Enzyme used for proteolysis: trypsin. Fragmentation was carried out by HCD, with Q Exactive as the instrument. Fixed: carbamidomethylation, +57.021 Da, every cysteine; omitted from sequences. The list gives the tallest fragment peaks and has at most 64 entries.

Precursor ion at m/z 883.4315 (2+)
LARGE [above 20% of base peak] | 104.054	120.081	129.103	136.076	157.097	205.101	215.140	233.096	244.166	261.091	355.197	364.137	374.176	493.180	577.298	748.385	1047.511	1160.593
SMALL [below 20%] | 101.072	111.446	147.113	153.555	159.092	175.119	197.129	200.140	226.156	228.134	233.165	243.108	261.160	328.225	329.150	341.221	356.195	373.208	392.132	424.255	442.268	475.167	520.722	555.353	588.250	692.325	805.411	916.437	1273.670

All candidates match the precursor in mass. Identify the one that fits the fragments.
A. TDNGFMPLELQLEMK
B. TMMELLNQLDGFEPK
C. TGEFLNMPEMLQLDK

B = TMMELLNQLDGFEPK. b and y ions matched: 1 for A, 12 for B and 1 for C.

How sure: near certain
Peak identities: imm Q at 101.072, imm M at 104.054, imm F at 120.081, y1-H2O at 129.103, y1 at 147.113, int. LN-CO at 200.140, a2 at 205.101, y2-H2O at 226.156, int. LN at 228.134, b2 at 233.096, int. NQ at 243.108, y2 at 244.166, int. ME at 261.091, int. LLN at 341.221, y3-H2O at 355.197, int. LNQ at 356.195, b3 at 364.137, y3 at 373.208, int. MEL at 374.176, int. MME at 392.132, b4-H2O at 475.167, b4 at 493.180, y5 at 577.298, b5-H2O at 588.250, y6 at 692.325, y7 at 805.411, y8-NH3 at 916.437, y9 at 1047.511, y10 at 1160.593, y11 at 1273.670